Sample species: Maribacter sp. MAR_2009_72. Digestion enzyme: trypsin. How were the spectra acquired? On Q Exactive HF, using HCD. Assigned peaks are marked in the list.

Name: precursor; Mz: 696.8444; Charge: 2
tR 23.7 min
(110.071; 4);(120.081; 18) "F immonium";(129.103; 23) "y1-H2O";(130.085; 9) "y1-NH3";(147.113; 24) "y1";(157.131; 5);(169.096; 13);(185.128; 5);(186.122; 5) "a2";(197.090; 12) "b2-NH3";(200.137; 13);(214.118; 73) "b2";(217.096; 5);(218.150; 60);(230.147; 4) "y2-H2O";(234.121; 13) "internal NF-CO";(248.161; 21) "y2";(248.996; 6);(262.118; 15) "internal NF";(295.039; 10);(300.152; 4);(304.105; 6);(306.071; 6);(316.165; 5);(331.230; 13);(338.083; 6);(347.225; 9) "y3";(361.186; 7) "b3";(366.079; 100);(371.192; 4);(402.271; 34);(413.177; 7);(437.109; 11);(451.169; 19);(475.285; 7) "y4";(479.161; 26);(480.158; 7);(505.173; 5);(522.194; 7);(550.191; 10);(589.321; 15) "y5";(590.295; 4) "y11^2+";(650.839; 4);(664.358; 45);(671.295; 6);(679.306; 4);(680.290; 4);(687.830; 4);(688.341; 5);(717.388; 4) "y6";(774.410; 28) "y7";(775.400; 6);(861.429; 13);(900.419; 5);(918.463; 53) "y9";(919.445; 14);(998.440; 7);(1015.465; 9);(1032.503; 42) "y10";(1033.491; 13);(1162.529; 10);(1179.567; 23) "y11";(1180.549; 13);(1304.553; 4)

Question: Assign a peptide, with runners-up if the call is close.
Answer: VNFNGSGQNQVTK
Assignment confidence: high

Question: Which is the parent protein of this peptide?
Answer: DUF1573 domain-containing protein (SAMN05192545_2284, A0ABY0UM85, Maribacter dokdonensis), residues 111 to 123; the same sequence is also encoded elsewhere (other genes: 1).